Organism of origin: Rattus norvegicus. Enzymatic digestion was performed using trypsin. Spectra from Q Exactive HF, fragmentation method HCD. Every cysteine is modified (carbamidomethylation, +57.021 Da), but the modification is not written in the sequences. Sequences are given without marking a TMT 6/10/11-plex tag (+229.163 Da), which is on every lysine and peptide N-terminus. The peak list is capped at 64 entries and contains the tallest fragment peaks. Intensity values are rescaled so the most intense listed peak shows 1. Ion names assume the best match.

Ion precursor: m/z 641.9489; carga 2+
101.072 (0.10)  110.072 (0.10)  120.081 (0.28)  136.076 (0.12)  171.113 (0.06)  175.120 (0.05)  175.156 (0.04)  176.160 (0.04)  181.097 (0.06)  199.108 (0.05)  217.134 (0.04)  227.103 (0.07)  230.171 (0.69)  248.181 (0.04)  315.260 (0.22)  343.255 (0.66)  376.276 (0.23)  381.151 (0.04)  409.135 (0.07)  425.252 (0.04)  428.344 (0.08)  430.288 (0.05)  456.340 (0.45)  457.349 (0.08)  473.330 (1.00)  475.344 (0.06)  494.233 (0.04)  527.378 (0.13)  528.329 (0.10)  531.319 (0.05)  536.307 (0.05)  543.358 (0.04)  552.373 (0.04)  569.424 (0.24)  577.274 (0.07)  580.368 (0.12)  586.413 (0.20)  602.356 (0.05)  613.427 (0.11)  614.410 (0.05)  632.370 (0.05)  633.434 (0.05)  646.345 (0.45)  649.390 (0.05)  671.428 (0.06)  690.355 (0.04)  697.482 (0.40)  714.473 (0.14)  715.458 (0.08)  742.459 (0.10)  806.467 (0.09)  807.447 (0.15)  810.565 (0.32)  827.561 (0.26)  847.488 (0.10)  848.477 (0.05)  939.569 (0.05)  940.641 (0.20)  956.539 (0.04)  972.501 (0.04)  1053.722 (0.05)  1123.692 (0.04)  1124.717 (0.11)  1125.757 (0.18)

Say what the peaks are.
376.276 → y1
473.330 → y2
586.413 → y3
714.473 → y4
827.561 → y5
940.641 → y6
343.255 → b1
456.340 → b2
569.424 → b3
697.482 → b4
810.565 → b5
315.260 → a1
428.344 → a2
633.434 → p-NH3 2+
101.072 → Q immonium
230.171 → cleaved tag

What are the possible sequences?
LILQLPK
How sure: 99%
Likely interfering peptide: MGLDPTQFPVGEHGIV/3 at m/z 642.67, with y4 425.252, b3 531.319, b4 646.345, b7 972.501